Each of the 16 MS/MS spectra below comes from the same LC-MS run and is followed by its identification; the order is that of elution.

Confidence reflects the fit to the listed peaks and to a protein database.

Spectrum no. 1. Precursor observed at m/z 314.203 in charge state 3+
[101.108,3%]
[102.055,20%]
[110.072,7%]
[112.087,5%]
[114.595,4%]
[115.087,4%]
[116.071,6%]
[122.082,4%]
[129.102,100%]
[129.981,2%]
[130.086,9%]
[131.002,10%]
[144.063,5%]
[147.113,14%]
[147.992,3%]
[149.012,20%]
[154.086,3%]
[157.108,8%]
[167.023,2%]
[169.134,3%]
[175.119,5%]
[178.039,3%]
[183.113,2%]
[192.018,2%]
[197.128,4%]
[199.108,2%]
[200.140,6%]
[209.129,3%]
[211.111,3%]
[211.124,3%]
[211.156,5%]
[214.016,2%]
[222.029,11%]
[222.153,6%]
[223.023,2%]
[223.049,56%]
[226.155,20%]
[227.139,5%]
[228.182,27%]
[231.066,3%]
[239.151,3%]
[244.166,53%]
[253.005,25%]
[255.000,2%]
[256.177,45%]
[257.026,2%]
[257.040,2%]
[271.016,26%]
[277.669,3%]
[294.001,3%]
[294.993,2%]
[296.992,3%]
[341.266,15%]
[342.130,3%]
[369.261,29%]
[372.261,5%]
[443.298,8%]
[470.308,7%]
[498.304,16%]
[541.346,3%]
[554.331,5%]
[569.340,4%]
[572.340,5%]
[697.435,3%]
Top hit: RVLEAKPK, probability 99%
Explained intensity: 61%
Annotation:
y1 147.113
y2 244.166
y3 372.261
y4 443.298
y4^2 222.153
y5 572.340
b2 256.177
b3 369.261
b4 498.304
b5 569.340
b6 697.435
y1-18 129.102
y1-17 130.086
y2-18 226.155
y2-17 227.139
y5-18 554.331
y5-18^2 277.669
b2-17 239.151
a2 228.182
a3 341.266
a4 470.308
a5 541.346
imm. K 101.108
imm. E 102.055
imm. R-17 112.087

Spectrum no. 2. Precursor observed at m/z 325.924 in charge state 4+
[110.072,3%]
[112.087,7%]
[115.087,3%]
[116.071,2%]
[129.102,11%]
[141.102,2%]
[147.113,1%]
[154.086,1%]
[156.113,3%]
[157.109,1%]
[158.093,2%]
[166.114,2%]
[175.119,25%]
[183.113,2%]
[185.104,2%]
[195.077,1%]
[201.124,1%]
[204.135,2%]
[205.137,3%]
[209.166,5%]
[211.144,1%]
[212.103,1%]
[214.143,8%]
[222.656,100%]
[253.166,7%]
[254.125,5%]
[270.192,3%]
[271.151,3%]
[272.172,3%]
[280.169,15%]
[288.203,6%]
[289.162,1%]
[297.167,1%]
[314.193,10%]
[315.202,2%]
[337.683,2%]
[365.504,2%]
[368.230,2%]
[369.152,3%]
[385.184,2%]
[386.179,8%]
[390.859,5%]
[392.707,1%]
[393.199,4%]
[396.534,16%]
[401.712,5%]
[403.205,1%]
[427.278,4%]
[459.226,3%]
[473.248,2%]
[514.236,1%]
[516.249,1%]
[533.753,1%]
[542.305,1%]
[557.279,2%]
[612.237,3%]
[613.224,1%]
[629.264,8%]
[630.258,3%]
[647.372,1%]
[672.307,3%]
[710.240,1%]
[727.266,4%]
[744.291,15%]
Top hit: LNRDQDDLRR, probability 98%
Explained intensity: 63%
Annotation:
y1 175.119
y2^2 166.114
y3^2 222.656
y4^2 280.169
y5^2 337.683
y6^2 401.712
y7^2 459.226
y9^3 396.534
y1-18 157.109
y1-17 158.093
y2-17 314.193
y3-17 427.278
y3-17^2 214.143
y4-17 542.305
y6-18^2 392.707
y6-17^2 393.199
int. LR 270.192
int. NR 271.151
int. NRD 386.179
int. NRDQ 514.236
imm. R-17 112.087

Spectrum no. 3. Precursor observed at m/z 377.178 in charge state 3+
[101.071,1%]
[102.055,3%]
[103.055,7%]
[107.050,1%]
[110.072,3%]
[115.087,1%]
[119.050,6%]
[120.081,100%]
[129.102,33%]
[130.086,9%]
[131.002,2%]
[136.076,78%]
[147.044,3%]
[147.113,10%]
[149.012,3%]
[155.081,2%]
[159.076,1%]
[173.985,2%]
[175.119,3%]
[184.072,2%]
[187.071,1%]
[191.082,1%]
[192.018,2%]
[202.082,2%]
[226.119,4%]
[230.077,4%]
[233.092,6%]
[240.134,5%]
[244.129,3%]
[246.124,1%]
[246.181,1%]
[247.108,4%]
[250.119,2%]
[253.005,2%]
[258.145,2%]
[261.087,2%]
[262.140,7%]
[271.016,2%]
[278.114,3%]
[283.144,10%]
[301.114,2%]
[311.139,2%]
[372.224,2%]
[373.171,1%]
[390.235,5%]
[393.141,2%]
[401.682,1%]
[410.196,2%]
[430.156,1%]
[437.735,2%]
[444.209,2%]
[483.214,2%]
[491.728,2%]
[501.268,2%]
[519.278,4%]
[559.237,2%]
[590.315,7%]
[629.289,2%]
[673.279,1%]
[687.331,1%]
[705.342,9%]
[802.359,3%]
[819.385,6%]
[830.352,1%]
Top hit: FYNDAEKDK, probability 99%
Explained intensity: 83%
Annotation:
y1 147.113
y2 262.140
y3 390.235
y4 519.278
y5 590.315
y6 705.342
y7 819.385
y7^2 410.196
y8^2 491.728
b2 311.139
y1-18 129.102
y1-17 130.086
y2-18 244.129
y3-18 372.224
y4-18 501.268
y6-18 687.331
y7-17 802.359
y7-17^2 401.682
y8-17^2 483.214
a2 283.144
int. DA-28 159.076
int. DA 187.071
int. ND-28 202.082
int. ND 230.077
int. EK-18 240.134
int. YN-28 250.119
int. EK 258.145
int. YN 278.114
int. NDA 301.114
int. EKD 373.171
int. YND 393.141
int. NDAE 430.156
int. DAEK 444.209
imm. E 102.055
imm. F 120.081
imm. Y 136.076

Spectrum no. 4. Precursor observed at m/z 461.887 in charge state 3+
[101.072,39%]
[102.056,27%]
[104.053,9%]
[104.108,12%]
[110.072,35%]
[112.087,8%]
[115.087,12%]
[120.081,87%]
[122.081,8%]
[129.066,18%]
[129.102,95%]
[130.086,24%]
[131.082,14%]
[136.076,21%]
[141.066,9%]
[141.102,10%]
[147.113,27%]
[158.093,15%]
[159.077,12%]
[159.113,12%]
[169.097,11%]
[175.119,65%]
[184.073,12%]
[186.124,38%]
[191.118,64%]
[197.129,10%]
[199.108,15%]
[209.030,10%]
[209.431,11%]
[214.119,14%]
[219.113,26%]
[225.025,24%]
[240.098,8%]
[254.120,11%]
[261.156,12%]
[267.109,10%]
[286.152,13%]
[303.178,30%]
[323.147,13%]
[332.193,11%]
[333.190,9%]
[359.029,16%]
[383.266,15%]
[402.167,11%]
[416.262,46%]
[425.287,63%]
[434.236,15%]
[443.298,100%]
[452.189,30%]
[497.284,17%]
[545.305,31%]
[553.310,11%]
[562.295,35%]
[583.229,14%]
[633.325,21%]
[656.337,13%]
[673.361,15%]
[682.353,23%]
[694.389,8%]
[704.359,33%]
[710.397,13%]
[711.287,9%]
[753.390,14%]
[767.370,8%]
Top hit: NAHEMQQELQR, probability 99%
Explained intensity: 28%
Annotation:
y1 175.119
y2 303.178
y3 416.262
y4 545.305
y5 673.361
b3 323.147
b4 452.189
b5 583.229
b6 711.287
y2-17 286.152
y5-17 656.337
a2 158.093
imm. Q 101.072
imm. E 102.056
imm. M 104.053
imm. H 110.072
imm. R-17 112.087

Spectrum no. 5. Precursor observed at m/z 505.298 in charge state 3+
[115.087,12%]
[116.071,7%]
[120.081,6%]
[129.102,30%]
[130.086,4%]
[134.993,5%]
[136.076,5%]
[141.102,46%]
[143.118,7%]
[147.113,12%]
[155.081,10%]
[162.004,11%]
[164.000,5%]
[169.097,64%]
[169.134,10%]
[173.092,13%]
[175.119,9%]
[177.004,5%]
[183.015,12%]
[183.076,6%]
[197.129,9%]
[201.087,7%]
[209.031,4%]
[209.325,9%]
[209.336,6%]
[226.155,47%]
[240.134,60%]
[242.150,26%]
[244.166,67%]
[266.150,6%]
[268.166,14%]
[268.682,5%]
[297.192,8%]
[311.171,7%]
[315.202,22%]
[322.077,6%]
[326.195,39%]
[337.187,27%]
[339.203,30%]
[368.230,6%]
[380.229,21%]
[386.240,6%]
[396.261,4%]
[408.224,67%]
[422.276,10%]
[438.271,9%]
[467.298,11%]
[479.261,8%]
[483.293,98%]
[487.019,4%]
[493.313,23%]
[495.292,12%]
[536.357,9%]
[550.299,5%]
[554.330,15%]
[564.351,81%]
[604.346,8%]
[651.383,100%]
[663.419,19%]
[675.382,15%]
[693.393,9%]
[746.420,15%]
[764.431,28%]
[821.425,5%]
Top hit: EAPKPVAAVPAPAAPK, probability 99%
Explained intensity: 83%
Annotation:
y1 147.113
y2 244.166
y3 315.202
y4 386.240
y5 483.293
y5^2 242.150
y6 554.330
y7 651.383
y7^2 326.195
b2 201.087
b7 693.393
b8 764.431
y1-18 129.102
y1-17 130.086
y2-18 226.155
y3-18 297.192
y4-18 368.230
b2-18 183.076
b4-18 408.224
b6-18 604.346
b7-18 675.382
b8-18 746.420
a2 173.092
int. AP-28 141.102
int. AP 169.097
int. PV-28 169.134
int. PV 197.129
int. APA 240.134
int. PAP 266.150
int. PVA 268.166
int. APAA 311.171
int. PAPA 337.187
int. PVAA 339.203
int. KPVA 396.261
int. PKPV 422.276
int. PVAAV 438.271
int. PKPVA 493.313
int. PKPVAA 564.351

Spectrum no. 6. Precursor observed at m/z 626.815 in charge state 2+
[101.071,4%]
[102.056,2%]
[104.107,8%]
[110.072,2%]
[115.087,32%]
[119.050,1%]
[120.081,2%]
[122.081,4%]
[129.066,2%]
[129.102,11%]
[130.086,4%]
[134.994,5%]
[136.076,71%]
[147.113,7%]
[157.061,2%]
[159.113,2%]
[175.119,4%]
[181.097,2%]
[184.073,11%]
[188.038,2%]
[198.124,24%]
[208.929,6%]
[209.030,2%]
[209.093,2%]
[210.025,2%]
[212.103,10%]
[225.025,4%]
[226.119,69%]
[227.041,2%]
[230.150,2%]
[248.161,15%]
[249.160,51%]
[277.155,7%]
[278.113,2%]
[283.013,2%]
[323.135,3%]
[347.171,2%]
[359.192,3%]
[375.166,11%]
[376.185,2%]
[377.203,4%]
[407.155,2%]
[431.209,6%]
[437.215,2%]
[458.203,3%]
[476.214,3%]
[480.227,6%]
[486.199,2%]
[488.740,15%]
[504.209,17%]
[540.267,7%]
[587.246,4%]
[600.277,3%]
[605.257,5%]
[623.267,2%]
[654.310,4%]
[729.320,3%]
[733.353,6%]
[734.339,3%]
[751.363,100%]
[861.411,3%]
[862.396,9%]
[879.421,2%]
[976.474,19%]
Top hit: LYPQPNYETK, probability 99%
Explained intensity: 82%
Annotation:
y1 147.113
y2 248.161
y3 377.203
y4 540.267
y5 654.310
y6 751.363
y6^2 376.185
y7 879.421
y8 976.474
y8^2 488.740
b2 277.155
y1-18 129.102
y1-17 130.086
y2-18 230.150
y3-18 359.192
y6-18 733.353
y6-17 734.339
y7-18 861.411
y7-17 862.396
y7-18^2 431.209
y8-17^2 480.227
a2 249.160
int. PQ-28 198.124
int. PN 212.103
int. PQ 226.119
int. NY 278.113
int. PNY 375.166
int. NYE 407.155
int. PQPN 437.215
int. PNYE 504.209
int. PQPNY 600.277
int. PNYET 605.257
int. PQPNYE 729.320
imm. Q 101.071
imm. E 102.056
imm. Y 136.076

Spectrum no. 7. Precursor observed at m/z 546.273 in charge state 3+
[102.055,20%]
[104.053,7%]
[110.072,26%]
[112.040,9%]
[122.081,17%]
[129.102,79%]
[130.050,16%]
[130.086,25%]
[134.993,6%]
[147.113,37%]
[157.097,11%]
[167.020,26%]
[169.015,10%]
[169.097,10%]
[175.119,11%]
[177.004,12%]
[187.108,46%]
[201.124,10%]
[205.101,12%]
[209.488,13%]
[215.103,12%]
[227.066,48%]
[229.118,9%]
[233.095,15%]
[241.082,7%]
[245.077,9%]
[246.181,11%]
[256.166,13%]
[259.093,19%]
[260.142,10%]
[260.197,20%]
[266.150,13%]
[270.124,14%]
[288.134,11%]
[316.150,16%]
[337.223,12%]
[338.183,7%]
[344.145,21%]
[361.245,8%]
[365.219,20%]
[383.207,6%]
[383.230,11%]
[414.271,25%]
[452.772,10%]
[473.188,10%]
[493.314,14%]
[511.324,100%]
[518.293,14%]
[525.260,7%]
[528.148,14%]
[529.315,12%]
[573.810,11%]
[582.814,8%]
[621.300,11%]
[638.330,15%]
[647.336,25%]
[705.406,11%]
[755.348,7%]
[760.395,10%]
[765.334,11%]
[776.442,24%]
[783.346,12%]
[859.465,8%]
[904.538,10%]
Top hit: [Acetyl]-SDVEEMKAGHPPAVK, probability 99%
Explained intensity: 69%
Annotation:
y1 147.113
y2 246.181
y4 414.271
y5 511.324
y5^2 256.166
y7 705.406
y8 776.442
y9 904.538
y9^2 452.772
y10^2 518.293
y11^2 582.814
y12^2 647.336
b1 130.050
b2 245.077
b3 344.145
b4 473.188
y1-18 129.102
y1-17 130.086
y11-18^2 573.810
y12-18^2 638.330
b2-18 227.066
a1 102.055
a3 316.150
int. PA 169.097
int. DV-28 187.108
int. VE-28 201.124
int. DV 215.103
int. VE 229.118
int. EE-18 241.082
int. EE 259.093
int. MK 260.142
int. PPA 266.150
int. PPAV 365.219
imm. M 104.053
imm. H 110.072

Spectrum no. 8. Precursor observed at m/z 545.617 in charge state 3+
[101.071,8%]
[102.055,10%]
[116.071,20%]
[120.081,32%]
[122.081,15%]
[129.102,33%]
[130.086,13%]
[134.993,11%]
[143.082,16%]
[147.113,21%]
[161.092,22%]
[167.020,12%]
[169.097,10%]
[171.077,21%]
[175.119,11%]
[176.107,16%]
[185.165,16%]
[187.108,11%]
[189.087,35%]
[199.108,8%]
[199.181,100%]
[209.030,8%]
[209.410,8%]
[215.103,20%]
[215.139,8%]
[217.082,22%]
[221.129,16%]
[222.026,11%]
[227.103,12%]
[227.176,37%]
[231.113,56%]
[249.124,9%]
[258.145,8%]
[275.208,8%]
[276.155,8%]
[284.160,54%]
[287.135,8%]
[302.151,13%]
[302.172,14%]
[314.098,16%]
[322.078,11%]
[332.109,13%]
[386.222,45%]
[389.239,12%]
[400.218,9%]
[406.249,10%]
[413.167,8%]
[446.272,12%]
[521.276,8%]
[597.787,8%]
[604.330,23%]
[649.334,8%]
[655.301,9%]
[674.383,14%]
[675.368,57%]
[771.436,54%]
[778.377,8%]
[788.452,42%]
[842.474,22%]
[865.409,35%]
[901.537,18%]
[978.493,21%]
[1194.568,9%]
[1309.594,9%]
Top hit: LLVDSELSEQDMKK, probability 99%
Explained intensity: 31%
Annotation:
y1 147.113
y2 275.208
y3 406.249
y4 521.276
y5 649.334
y6 778.377
y7 865.409
y8 978.493
y10 1194.568
y10^2 597.787
y11 1309.594
y11^2 655.301
b2 227.176
y1-18 129.102
y1-17 130.086
a2 199.181
int. DSE-18 314.098
int. DSE 332.109
imm. Q 101.071
imm. E 102.055
Another precursor seems to contribute: FTAPEVTAVR/2 at m/z 545.80, with y1 175.119, b2 249.124, y4 446.272, y6 674.383, y7 771.436, y8 842.474

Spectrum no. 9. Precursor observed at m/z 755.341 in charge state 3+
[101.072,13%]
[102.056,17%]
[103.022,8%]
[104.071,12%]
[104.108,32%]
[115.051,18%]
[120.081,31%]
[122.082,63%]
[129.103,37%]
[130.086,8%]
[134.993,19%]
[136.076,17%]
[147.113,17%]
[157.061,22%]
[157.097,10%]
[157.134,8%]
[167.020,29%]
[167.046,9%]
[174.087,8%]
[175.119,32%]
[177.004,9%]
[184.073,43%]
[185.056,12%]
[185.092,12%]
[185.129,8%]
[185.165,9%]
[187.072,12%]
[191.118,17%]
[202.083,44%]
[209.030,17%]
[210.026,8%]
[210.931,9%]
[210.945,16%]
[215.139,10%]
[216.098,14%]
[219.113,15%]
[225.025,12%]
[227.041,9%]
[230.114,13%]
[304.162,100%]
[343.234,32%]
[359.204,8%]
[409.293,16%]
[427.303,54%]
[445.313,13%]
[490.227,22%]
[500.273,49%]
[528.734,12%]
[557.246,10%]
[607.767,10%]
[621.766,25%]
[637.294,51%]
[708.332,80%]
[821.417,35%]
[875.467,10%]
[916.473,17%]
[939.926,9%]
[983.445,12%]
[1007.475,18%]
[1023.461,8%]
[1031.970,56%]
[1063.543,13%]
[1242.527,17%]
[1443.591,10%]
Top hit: SNPSLDRDENEGEIAFADER, probability 99%
Explained intensity: 49%
Annotation:
y1 175.119
y2 304.162
y4 490.227
y5 637.294
y6 708.332
y7 821.417
y9 1007.475
y16^2 939.926
y17^2 983.445
y18^2 1031.970
b2 202.083
b13 1443.591
y18-17^2 1023.461
b2-18 184.073
b2-17 185.056
a2 174.087
int. PS-28 157.097
int. IA-28 157.134
int. PS 185.092
int. IA 185.129
int. EG 187.072
int. AF-28 191.118
int. AF 219.113
imm. E 102.056
imm. F 120.081

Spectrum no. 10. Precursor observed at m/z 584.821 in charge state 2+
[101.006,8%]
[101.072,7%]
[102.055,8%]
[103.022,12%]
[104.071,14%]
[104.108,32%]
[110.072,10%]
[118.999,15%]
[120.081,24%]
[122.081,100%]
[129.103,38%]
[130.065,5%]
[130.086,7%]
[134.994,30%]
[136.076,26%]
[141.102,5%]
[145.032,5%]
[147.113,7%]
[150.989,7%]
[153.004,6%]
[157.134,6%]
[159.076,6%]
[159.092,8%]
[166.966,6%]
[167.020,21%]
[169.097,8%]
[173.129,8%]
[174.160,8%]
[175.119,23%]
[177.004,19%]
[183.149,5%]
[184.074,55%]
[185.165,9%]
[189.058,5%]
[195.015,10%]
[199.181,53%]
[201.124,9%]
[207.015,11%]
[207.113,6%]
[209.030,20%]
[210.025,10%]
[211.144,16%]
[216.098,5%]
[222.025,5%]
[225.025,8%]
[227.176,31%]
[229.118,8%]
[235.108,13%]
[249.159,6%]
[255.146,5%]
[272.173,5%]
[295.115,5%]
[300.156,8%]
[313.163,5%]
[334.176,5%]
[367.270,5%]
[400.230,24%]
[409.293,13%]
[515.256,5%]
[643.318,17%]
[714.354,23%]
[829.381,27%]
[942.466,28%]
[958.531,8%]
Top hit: LLLDAGADAGPR, probability 99%
Explained intensity: 26%
Annotation:
y1 175.119
y2 272.173
y4 400.230
y5 515.256
y7 643.318
y8 714.354
y9 829.381
y10 942.466
b2 227.176
y2-17 255.146
a2 199.181
int. LDA 300.156

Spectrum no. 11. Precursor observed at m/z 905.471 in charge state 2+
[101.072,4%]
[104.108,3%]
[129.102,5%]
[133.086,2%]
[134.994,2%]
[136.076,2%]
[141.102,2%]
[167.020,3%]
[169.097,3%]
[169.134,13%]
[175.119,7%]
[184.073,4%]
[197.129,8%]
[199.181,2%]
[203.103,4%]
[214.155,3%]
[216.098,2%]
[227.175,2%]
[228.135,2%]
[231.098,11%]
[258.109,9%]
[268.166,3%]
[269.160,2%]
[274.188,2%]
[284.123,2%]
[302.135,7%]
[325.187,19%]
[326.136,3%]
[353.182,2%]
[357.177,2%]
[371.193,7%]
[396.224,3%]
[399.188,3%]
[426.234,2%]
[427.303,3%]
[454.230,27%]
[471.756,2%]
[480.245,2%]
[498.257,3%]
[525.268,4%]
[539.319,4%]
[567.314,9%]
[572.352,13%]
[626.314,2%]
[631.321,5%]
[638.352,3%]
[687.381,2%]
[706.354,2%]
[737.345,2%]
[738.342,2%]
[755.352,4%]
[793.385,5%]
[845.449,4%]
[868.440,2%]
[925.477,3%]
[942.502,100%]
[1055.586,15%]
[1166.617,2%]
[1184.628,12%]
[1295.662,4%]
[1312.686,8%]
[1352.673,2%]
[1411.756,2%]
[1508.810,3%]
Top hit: TEAPVQEIPGTDQAVVR, probability 99%
Explained intensity: 83%
Annotation:
y1 175.119
y2 274.188
y5 572.352
y6 687.381
y8 845.449
y9 942.502
y9^2 471.756
y10 1055.586
y11 1184.628
y12 1312.686
y13 1411.756
y14 1508.810
b2 231.098
b3 302.135
b4 399.188
b5 498.257
b6 626.314
b7 755.352
b8 868.440
y9-17 925.477
y11-18 1166.617
y12-17 1295.662
b3-18 284.123
b5-18 480.245
b7-18 737.345
a2 203.103
a4 371.193
int. AP-28 141.102
int. AP 169.097
int. PV-28 169.134
int. PV 197.129
int. VQ 228.135
int. QE 258.109
int. APV 268.166
int. PVQ 325.187
int. VQE 357.177
int. APVQ 396.224
int. PVQE 454.230
int. PVQEI 567.314
imm. Q 101.072

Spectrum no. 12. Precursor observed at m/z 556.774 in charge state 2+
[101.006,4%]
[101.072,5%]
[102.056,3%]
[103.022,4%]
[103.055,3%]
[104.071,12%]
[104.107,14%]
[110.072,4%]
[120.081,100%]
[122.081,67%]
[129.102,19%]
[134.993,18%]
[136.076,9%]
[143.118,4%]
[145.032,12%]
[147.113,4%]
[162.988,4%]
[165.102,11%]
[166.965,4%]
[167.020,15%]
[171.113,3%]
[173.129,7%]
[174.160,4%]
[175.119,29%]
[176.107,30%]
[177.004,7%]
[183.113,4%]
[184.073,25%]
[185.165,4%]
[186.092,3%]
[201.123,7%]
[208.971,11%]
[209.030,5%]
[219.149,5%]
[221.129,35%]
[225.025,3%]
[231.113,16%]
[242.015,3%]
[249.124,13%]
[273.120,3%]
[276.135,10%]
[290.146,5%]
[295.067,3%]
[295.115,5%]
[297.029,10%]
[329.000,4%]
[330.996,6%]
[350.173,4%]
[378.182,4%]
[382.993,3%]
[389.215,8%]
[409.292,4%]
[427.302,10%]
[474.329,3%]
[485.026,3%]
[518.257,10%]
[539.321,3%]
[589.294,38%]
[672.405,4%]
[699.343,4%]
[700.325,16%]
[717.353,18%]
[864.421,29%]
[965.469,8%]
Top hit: FTFQAEVDR, probability 99%
Explained intensity: 48%
Annotation:
y1 175.119
y2 290.146
y3 389.215
y4 518.257
y5 589.294
y6 717.353
y7 864.421
y8 965.469
b2 249.124
y2-17 273.120
y6-18 699.343
y6-17 700.325
y6-18^2 350.173
b2-18 231.113
b3-18 378.182
a2 221.129
int. FQ 276.135
imm. Q 101.072
imm. E 102.056
imm. F 120.081

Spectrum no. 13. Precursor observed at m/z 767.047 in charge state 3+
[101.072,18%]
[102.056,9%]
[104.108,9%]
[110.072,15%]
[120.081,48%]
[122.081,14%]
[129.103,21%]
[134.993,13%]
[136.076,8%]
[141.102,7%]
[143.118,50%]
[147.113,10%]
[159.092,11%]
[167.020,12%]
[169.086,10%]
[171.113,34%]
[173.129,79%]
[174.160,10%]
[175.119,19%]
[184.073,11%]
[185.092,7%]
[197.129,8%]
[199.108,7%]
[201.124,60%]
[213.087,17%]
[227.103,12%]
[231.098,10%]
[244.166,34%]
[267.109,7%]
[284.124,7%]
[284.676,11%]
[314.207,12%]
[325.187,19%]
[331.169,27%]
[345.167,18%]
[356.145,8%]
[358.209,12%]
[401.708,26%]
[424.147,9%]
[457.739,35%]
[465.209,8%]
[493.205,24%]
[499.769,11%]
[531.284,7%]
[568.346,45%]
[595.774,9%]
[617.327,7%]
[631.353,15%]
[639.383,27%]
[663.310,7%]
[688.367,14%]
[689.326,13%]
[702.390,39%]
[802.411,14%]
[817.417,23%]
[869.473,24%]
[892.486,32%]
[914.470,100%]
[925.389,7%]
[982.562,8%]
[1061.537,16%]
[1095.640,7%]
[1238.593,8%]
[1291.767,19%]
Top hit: TVIWGNHSNTQFPDASNGVVR, probability 90%
Explained intensity: 41%
Annotation:
y1 175.119
y6 631.353
y7 702.390
y8 817.417
y9 914.470
y9^2 457.739
y10 1061.537
b2 201.124
b3 314.207
b11 1238.593
a2 173.129
int. PDA 284.124
imm. Q 101.072
imm. H 110.072
imm. F 120.081
imm. W 159.092

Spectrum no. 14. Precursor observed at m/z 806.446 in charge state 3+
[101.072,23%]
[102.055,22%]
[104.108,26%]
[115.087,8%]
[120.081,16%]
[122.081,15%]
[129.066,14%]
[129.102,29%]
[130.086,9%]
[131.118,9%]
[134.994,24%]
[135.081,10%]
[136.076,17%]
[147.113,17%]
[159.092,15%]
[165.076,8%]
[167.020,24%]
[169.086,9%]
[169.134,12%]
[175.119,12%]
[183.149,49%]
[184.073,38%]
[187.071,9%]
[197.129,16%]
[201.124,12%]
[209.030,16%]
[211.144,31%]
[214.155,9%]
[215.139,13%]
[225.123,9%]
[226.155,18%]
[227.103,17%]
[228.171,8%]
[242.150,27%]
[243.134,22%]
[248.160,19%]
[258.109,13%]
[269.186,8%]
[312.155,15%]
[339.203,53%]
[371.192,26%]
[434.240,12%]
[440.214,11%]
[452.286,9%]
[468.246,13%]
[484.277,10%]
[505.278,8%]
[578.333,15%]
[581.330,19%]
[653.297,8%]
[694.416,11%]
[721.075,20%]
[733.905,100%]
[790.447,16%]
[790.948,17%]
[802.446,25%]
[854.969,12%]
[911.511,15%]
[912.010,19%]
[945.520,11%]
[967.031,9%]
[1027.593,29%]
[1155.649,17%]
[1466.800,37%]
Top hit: AGEPLQLEIPVDGAPKPTVAWTK, probability 99%
Explained intensity: 55%
Annotation:
y1 147.113
y2 248.160
y3 434.240
y4 505.278
y7 802.446
y9 1027.593
y11 1155.649
y11^2 578.333
y14 1466.800
y14^2 733.905
y15^2 790.447
y16^2 854.969
y17^2 911.511
b2 129.066
b3 258.109
b5 468.246
y1-18 129.102
y1-17 130.086
y18-17^2 967.031
a2 101.072
int. PVD 312.155
int. PLQ 339.203
int. QLE 371.192
int. PVDGA 440.214
int. PLQL 452.286
int. LQLE 484.277
int. PLQLE 581.330
int. PLQLEI 694.416
imm. E 102.055
imm. W 159.092
y15^2 isotope 790.948
y17^2 isotope 912.010

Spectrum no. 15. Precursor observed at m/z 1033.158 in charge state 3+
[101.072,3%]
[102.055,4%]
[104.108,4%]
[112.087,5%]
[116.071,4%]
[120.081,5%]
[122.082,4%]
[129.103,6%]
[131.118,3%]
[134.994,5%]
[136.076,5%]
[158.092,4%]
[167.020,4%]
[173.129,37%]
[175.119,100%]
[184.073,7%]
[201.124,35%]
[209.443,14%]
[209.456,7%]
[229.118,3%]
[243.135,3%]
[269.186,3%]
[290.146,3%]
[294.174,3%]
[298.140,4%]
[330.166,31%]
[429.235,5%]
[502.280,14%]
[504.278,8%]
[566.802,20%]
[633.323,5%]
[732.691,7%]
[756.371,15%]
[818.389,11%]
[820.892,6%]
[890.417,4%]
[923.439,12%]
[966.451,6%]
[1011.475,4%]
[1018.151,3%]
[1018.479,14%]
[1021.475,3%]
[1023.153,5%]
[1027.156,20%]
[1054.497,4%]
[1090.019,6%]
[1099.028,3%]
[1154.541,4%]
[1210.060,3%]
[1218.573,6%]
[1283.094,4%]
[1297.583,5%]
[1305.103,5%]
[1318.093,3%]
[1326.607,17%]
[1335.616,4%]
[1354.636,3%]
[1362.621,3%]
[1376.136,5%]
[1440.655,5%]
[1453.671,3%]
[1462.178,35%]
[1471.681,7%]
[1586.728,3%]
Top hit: SLEVSEQEAAQREESYEETIRELTDR, probability 90%
Explained intensity: 75%
Annotation:
y1 175.119
y2 290.146
y4 504.278
y5 633.323
y8^2 502.280
y9^2 566.802
y12^2 756.371
y13^2 820.892
y23^3 923.439
y24^3 966.451
b2 201.124
b3 330.166
b4 429.235
b14 1586.728
b25^2 1462.178
y1-17 158.092
y16-18^2 1018.479
y17-17^2 1054.497
y18-17^2 1090.019
y20-17^2 1218.573
y21-17^2 1283.094
y22-17^2 1326.607
y23-17^2 1376.136
b11-18 1154.541
b13-17 1440.655
b25-17^2 1453.671
a2 173.129
prec-18^3 1027.156
int. EV 229.118
int. LE 243.135
imm. Q 101.072
imm. E 102.055
imm. R-17 112.087
imm. Y 136.076

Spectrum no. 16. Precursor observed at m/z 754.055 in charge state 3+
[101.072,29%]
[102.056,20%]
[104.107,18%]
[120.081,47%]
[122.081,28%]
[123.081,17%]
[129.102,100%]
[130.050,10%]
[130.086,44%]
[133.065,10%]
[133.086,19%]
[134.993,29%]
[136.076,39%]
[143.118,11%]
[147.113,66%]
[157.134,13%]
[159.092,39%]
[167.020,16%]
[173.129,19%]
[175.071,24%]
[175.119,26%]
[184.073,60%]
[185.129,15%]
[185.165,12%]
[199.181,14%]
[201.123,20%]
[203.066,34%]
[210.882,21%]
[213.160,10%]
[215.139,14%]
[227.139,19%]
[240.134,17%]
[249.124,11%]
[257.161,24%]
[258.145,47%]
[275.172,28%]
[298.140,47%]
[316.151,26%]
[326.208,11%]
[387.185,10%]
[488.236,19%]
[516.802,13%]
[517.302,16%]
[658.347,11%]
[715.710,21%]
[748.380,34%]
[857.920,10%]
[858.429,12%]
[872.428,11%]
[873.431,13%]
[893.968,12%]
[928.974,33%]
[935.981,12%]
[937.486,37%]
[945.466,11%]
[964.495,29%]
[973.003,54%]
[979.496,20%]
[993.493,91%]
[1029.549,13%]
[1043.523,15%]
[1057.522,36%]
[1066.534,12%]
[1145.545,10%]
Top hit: DSLASSLRDAEEALRELEQK, probability 99%
Explained intensity: 61%
Annotation:
y1 147.113
y2 275.172
y4 517.302
y11^2 658.347
y15^2 893.968
y16^2 937.486
y17^2 973.003
y18^2 1029.549
y19^3 715.710
b2 203.066
b3 316.151
b4 387.185
b9 945.466
b11 1145.545
b16^2 872.428
b17^2 928.974
b18^2 993.493
b19^2 1057.522
y1-18 129.102
y1-17 130.086
y2-18 257.161
y2-17 258.145
y17-17^2 964.495
b3-18 298.140
a2 175.071
prec-17^3 748.380
int. LA-28 157.134
int. SL-28 173.129
int. LA 185.129
int. SL 201.123
imm. Q 101.072
imm. E 102.056

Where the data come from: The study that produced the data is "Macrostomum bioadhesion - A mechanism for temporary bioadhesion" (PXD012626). The sample is from Macrostomum lignano. Experimental condition: strain: DV1. Enzyme used for proteolysis: trypsin. Acquired on Q Exactive with HCD.